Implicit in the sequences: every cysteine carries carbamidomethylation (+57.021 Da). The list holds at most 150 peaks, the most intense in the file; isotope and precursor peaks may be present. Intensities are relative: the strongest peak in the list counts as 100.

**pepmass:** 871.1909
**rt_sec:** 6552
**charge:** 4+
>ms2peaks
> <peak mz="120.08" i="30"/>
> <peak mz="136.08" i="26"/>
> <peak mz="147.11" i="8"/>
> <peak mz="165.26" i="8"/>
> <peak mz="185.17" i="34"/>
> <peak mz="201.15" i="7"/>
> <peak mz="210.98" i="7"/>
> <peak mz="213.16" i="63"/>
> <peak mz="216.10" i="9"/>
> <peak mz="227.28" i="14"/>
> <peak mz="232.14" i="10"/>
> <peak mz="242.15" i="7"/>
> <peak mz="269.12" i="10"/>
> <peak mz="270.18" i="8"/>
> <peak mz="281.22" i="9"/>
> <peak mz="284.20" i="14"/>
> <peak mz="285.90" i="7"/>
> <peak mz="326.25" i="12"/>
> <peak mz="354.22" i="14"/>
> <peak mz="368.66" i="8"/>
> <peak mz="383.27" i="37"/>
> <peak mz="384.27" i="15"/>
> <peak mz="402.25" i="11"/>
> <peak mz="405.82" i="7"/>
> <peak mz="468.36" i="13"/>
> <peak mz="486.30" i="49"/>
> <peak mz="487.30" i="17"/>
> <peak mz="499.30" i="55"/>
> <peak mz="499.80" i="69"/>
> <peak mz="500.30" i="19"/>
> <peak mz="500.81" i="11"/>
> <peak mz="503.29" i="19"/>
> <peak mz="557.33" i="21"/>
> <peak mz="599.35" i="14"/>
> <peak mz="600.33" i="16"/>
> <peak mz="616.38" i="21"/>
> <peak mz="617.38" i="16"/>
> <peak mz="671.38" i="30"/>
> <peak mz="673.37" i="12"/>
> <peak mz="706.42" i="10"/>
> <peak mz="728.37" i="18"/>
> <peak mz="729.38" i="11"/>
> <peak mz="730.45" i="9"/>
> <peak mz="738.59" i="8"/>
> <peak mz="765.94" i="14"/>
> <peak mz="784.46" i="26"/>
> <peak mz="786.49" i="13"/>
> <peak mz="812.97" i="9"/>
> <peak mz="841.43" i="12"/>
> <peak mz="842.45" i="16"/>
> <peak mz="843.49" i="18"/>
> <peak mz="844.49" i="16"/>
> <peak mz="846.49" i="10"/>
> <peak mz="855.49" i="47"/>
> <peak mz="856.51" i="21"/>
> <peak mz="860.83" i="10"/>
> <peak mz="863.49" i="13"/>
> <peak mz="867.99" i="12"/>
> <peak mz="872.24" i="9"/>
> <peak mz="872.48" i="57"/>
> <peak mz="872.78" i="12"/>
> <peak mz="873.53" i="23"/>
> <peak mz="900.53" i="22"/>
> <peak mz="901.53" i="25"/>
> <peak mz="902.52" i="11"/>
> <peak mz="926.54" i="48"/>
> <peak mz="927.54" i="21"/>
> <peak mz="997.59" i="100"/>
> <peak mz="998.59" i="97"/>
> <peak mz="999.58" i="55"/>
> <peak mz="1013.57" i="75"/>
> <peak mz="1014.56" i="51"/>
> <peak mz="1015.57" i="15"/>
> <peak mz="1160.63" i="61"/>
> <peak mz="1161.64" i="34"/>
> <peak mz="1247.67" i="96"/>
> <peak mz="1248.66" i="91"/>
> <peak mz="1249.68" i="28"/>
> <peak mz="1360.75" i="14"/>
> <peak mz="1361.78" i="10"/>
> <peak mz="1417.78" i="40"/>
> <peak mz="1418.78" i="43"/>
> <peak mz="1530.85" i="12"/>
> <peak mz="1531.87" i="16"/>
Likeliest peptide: PGSPFLELSQFAGYQLYDNEEVPGGGIITGIGR (90%)
Mods: none
Chemical formula: C158H237N39O50
Intensity explained: 31%
Bonds covered: 10 of 32
Protein: Methylcrotonoyl-CoA carboxylase beta chain, mitochondrial (MCCC2, Q9HCC0)
Residues: 93-125
Taxon: Homo sapiens
Labelled peaks: y11 (997.59); y11 iso1 (998.59); y11(2+) iso1 (499.80); y11(2+) (499.30); immonium F (120.08); immonium Y (136.08); y10 iso1 (901.53); y10 (900.53); y6 (616.38); y11(2+) iso2 (500.30); y5 (503.29); y9 (843.49); b7 (728.37); y9 iso1 (844.49); y6 iso1 (617.38); int. GII (284.20); y6-NH3 (599.35); y8 (786.49); b8 (841.43); y11(2+) iso3 (500.81); y4 (402.25); int. PGGG (269.12); y2 (232.14)

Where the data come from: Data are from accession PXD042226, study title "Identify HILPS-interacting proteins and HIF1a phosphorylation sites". The sample was sourced from Homo sapiens. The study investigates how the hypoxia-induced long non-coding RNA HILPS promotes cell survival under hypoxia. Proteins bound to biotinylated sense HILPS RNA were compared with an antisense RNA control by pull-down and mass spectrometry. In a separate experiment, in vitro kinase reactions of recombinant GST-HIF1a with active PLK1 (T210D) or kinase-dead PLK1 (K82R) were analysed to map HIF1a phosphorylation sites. Digestion of the proteins employed trypsin. Setup: Q Exactive, HCD.